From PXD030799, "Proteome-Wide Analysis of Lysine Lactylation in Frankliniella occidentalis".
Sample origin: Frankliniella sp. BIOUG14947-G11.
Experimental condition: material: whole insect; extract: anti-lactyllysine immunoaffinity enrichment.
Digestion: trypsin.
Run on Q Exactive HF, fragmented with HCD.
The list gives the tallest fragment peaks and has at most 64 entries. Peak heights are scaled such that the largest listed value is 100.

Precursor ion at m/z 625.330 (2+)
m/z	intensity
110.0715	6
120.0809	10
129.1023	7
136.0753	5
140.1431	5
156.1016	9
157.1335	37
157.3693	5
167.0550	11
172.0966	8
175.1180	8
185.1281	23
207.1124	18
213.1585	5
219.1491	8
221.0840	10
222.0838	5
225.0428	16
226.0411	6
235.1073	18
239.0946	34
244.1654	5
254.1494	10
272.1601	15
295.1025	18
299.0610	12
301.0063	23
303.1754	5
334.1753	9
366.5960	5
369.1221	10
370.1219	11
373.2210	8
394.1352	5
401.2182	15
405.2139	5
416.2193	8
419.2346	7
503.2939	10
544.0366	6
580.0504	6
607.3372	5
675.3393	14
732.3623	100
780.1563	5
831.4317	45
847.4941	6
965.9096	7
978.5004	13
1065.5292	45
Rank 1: AISFVGGDK[Lactyl]AGR
Probability correct: 0.90
PTMs: lactylation on K9
Calculated monoisotopic mass: 1248.6462 Da
Precursor neutral mass: 1248.645 Da
Identified fragments: 120.0809 imm F, 157.1335 a2, 175.1180 y1, 185.1281 b2, 207.1124 internal SF-CO, 235.1073 internal SF, 244.1654 a3, 254.1494 b3-H2O, 272.1601 b3, 303.1754 y3, 334.1753 internal SFV, 401.2182 b4-H2O, 416.2193 y8 2+, 503.2939 y4, 675.3393 y6, 732.3623 y7, 831.4317 y8, 978.5004 y9, 1065.5292 y10